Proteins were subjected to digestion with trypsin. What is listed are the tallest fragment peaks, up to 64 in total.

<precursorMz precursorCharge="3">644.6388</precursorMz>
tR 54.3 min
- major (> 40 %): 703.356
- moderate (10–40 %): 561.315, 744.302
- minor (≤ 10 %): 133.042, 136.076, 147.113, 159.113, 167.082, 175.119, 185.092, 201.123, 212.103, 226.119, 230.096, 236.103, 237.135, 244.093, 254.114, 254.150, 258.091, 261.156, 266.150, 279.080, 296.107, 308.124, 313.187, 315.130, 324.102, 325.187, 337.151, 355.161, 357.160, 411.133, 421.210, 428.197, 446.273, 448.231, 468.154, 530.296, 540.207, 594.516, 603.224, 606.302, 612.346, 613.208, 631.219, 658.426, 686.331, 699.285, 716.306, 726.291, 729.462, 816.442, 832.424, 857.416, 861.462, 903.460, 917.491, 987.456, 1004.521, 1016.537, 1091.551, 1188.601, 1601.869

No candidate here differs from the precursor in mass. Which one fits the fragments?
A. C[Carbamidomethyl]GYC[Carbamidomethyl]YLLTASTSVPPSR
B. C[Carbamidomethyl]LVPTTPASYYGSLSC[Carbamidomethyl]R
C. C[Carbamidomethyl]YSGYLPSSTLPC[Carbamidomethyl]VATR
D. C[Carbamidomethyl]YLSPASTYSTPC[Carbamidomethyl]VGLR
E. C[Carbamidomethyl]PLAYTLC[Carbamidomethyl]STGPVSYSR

C = C[Carbamidomethyl]YSGYLPSSTLPC[Carbamidomethyl]VATR.

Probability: 99%
Fragment ions: [(175.119, "y1"), (446.273, "y4"), (606.302, "y5"), (703.356, "y6"), (816.442, "y7"), (917.491, "y8"), (1004.521, "y9"), (1091.551, "y10"), (1188.601, "y11"), (324.102, "b2"), (411.133, "b3"), (468.154, "b4"), (631.219, "b5"), (744.302, "b6"), (686.331, "y6-NH3"), (613.208, "b5-H2O"), (726.291, "b6-H2O"), (133.042, "a1"), (296.107, "a2"), (603.224, "a5"), (716.306, "a6"), (167.082, "internal-PS-H2O"), (185.092, "internal-PS"), (230.096, "internal-PC[Carbamidomethyl]-CO"), (258.091, "internal-PC[Carbamidomethyl]"), (308.124, "internal-YSG"), (357.160, "internal-PC[Carbamidomethyl]V"), (421.210, "internal-SGYL"), (428.197, "internal-PC[Carbamidomethyl]VA"), (136.076, "Y immonium")]